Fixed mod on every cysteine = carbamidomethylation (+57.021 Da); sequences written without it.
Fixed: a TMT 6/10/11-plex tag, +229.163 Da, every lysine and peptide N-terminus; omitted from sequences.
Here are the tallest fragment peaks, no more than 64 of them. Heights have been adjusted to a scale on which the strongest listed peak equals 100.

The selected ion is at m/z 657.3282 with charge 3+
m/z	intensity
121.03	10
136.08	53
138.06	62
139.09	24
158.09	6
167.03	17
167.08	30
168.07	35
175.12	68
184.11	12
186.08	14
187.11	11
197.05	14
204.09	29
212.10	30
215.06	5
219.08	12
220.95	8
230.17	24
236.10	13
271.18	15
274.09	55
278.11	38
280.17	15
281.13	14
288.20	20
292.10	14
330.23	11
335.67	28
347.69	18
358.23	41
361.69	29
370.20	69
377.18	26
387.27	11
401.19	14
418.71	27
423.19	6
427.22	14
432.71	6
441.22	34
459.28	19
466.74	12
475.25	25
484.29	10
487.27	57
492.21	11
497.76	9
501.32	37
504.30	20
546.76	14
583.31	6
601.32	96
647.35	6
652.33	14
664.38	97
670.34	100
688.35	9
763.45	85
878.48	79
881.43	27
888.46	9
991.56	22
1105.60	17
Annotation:
175.12: y1 +R
288.20: y2 +I
387.27: y3 +V
501.32: y4 +N
664.38: y5 +Y
763.45: y6 +V
878.48: y7 +D
991.56: y8 +L
1105.60: y9 +N
358.23: b1 +Q
487.27: b2 +E
601.32: b3 +N
158.09: y1-NH3
271.18: y2-NH3
484.29: y4-NH3
647.35: y5-NH3
583.31: b3-H2O
670.34: b4-H3PO4
881.43: b6-H3PO4
330.23: a1
459.28: a2
184.11: PN-CO internal
212.10: PN internal
278.11: YN internal
377.18: VYN internal
492.21: DVYN internal
136.08: immonium Y
230.17: cleaved tag
Best candidate: QENS[Phospho]PNLDVYNVIR
Confidence: 99%
Modifications: phosphorylation on S4 | Calculated monoisotopic mass: 1968.9509 Da | Error: +6.0 ppm | Share of listed intensity explained: 58% | Backbone bonds with an ion: 12 of 13 | Protein match: Layilin (Layn, Q8C351) | Protein's organism: Mus musculus | Observed mass: 1968.963 Da

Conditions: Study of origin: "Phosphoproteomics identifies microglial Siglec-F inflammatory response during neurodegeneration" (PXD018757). Biological source: Mus musculus. Recorded for this sample: method: TMT labelled, phosphopeptide enrichment, LC-MS/MS. Digest: trypsin. The peptide ions were fragmented by HCD.